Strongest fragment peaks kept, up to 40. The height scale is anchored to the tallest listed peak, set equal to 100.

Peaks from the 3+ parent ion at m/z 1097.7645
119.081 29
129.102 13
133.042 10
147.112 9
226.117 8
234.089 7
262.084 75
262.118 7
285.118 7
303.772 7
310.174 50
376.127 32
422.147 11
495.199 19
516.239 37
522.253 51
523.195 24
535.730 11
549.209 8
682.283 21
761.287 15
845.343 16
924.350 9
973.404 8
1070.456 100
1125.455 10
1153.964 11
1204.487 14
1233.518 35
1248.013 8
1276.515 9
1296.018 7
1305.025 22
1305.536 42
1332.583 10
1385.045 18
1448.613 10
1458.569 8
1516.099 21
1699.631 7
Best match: TC[+57.0215]NFC[+57.0215]GGSTGGGGGNGDC[+57.0215]KDVYPQYC[+57.0215]PDYK
Est. probability: 0.99
Elemental formula: C135H195N39O50S4; Precursor error: -2.5 ppm; Cleavages seen: 18 of 29
What each peak is: y1-H2O 129.102; imm C(cam) 133.042; y1 147.112; internal PQ 226.117; a2 234.089; b2 262.084; internal NF 262.118; y2 310.174; b3 376.127; internal C[+57.0215]NF 422.147; a4 495.199; y4 522.253; b4 523.195; y8(2+) 535.730; internal PQYC[+57.0215] 549.209; y5 682.283; internal PQYC[+57.0215]PD 761.287; y6 845.343; y7 973.404; y8 1070.456; y20(2+) 1125.455; y21(2+) 1153.964; y22(2+) 1204.487; y9 1233.518; y23(2+) 1248.013; y24(2+) 1276.515; y25-H2O(2+) 1296.018; y25(2+) 1305.025; y25(2+) iso1 1305.536; y10 1332.583; y26(2+) 1385.045; y27(2+) 1458.569

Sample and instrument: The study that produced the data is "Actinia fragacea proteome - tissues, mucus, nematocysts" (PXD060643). The sample is from Actinia fragacea. Sample conditions: extract: SDT buffer protein extract, trypsin digest. Enzymatic digestion was performed using trypsin. The data come from Q Exactive HF.